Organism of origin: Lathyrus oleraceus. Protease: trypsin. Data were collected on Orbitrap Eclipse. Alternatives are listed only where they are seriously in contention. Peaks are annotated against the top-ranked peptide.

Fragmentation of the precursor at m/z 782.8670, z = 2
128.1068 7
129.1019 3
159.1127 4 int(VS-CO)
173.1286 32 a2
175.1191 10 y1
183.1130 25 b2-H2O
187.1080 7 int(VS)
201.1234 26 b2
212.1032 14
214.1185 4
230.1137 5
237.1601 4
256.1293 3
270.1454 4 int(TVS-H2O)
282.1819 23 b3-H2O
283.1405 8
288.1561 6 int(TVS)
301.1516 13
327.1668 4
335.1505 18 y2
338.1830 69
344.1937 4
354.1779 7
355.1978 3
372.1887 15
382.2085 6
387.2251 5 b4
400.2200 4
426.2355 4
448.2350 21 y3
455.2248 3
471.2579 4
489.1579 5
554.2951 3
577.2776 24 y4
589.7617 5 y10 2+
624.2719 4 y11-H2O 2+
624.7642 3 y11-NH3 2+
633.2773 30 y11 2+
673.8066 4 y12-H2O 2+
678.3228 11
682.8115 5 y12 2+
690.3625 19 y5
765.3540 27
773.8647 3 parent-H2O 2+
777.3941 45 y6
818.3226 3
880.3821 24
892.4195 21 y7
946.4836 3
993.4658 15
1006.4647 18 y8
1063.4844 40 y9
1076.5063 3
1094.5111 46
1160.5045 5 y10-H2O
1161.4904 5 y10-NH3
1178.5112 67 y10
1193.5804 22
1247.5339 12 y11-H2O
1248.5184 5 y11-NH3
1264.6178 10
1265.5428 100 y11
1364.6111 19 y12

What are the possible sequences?
VTVSN(deam)GNDSLEIC(cam)R (prob. 99%)

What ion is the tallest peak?
The peak at m/z 1265.5428 is the ion y11, which here means the last 11 residues (SNGNDSLEICR), charge 1+.

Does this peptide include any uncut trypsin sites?
None.

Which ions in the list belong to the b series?
b2 and b4.